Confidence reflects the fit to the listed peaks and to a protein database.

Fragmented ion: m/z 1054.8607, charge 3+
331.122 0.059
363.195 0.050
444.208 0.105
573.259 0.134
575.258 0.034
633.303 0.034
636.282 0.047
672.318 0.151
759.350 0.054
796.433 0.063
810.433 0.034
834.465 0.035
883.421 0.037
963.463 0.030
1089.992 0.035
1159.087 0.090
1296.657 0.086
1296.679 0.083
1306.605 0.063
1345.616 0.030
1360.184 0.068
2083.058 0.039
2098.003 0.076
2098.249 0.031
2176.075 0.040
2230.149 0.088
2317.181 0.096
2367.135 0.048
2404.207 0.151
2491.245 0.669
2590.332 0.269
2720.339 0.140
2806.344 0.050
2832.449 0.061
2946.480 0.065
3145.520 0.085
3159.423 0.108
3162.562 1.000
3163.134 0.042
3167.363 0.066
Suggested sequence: SENLEVSSSFNYSVLQHLGQFPPLMPNK
Reliability: 0.90
Monoisotopic mass: 3161.5492 Da
Share of listed intensity explained: 73%
Bonds covered: 11 of 27
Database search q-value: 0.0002
Source protein: Probable helicase with zinc finger domain (HELZ, P42694)
Organism: Homo sapiens
Precursor neutral mass: 3161.560 Da
Order not shown by the fragments: S1-E2, N11-V14, L15-F21, P22-K28
Peak identities: 331.122: b3, 444.208: b4, 573.259: b5, 672.318: b6, 759.350: b7, 796.433: y7, 810.433: y14 2+, 1159.087: y20 2+, 1360.184: y24 2+, 2083.058: y18, 2230.149: y19, 2317.181: y20, 2367.135: b21, 2404.207: y21, 2491.245: y22, 2590.332: y23, 2832.449: y25, 2946.480: y26, 3162.562: precursor

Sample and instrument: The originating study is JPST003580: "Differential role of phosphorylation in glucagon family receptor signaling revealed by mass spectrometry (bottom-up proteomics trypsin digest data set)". Species sampled: Homo sapiens. The digesting enzyme was trypsin.